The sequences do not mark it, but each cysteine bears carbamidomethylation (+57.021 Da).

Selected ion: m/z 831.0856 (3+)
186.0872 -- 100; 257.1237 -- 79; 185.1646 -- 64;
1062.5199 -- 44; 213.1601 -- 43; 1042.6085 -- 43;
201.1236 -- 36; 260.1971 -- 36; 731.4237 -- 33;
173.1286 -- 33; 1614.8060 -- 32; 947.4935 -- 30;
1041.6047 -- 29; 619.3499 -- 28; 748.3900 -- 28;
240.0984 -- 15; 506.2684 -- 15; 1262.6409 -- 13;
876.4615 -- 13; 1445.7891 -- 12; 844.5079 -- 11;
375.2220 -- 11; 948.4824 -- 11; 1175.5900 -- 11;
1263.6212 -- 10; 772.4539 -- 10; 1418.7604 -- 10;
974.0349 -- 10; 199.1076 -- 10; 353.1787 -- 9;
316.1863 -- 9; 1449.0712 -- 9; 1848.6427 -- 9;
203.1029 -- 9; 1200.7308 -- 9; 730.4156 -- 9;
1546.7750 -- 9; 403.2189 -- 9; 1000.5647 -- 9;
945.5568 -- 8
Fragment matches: 260.1971 y(2); 375.2220 y(3); 506.2684 y(4); 619.3499 y(5); 748.3900 y(6); 876.4615 y(7); 947.4935 y(8); 1062.5199 y(9); 1175.5900 y(10); 186.0872 b(2)
Sequences that fit:
1) NATLSLTMSPSVNLDAQELMDIK - 0.90
Formula: C105H179N27O38S2 | Calculated mass: 2490.2346 Da | Precursor mass error: +0.2 ppm | Protein match: Large ribosomal subunit protein uL1 (rplA, A0A496J7B8) | Neutral mass: 2490.235 Da | Order not fixed by the main ion series: N1-A2, T3-N13, I22-K23

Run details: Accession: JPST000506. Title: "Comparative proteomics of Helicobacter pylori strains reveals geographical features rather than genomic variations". Sample details: organism: Helicobacter pylori. The peptides result from digestion with trypsin.